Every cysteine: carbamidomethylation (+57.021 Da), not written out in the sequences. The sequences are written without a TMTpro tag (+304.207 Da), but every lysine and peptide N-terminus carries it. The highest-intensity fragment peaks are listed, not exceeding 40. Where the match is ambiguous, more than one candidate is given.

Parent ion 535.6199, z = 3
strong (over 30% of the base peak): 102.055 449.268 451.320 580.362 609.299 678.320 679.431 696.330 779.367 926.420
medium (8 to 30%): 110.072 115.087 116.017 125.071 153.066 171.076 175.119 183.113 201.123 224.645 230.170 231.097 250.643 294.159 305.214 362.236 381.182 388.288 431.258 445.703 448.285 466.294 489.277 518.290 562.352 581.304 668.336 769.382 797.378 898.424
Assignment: GSCSTEVEK 0.99
Modifications: only the fixed ones
Formula: C54[13C]14H115N13[15N]4O24S
Calculated monoisotopic mass: 1603.8373 Da
From protein: V-type proton ATPase subunit G 1 (ATP6V1G1, O75348)
Position in protein: 67-75
Measured neutral mass: 1603.838 Da
Residues the ladder does not order: none
Explained peaks: E immonium = 102.06, internal TE = 231.10, cleaved tag = 305.21, b1 = 362.24, b2-H2O = 431.26, b2 = 449.27, y1 = 451.32, y2-H2O = 562.35, y2 = 580.36, a3 = 581.30, b3 = 609.30, a4 = 668.34, b4-H2O = 678.32, y3 = 679.43, b4 = 696.33, a5 = 769.38, b5-H2O = 779.37, b5 = 797.38, a6 = 898.42, b6 = 926.42

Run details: This one is from Homo sapiens. Sample details: strain: PC3; fraction: 5. Proteolysis: trypsin. MS instrument: Q Exactive | fragmentation: HCD.